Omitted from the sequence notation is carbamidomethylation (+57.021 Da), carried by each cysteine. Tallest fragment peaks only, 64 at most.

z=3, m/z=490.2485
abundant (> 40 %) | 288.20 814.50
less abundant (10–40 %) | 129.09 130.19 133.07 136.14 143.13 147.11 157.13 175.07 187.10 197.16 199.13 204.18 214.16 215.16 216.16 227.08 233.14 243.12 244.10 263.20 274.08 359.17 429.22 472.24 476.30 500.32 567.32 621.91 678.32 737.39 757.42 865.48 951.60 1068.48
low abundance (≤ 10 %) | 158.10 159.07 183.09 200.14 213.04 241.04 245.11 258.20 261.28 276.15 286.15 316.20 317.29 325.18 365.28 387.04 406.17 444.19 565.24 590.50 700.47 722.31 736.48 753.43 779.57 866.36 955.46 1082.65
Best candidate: ILCMHGGLSPDLR - confident
Monoisotopic mass: 1467.7326 Da | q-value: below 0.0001 | Species: Prymnesium parvum | Precursor neutral mass: 1467.724 Da | Residues the ladder does not order: L8-S9, P10-D11
Fragment ions:
y1 +R: 175.07
y2 +L: 288.20
y4 +PD: 500.32
y6 +LS: 700.47
y7 +G: 757.42
y8 +G: 814.50
y9 +H: 951.60
y10 +M: 1082.65
y11++ +C: 621.91
y12++ +L: 678.32
b2 +IL: 227.08
b3 +C: 387.04
y1-H2O: 157.13
a2: 199.13
a3: 359.17
y9++ or b9-H2O++: 476.30

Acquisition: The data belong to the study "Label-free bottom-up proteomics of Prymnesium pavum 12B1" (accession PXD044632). This sample is of Prymnesium parvum origin. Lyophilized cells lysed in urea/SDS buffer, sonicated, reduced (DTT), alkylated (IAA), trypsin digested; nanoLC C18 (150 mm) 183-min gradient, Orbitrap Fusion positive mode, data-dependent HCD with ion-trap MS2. The sample: strain: 12B1; material: lyophilized cell pellet; extract: tryptic peptides (urea/SDS lysate). Digested with trypsin. The spectra come from Orbitrap Fusion, and fragmentation was by HCD. Fragment masses are of low resolution, good to about 0.5 m/z.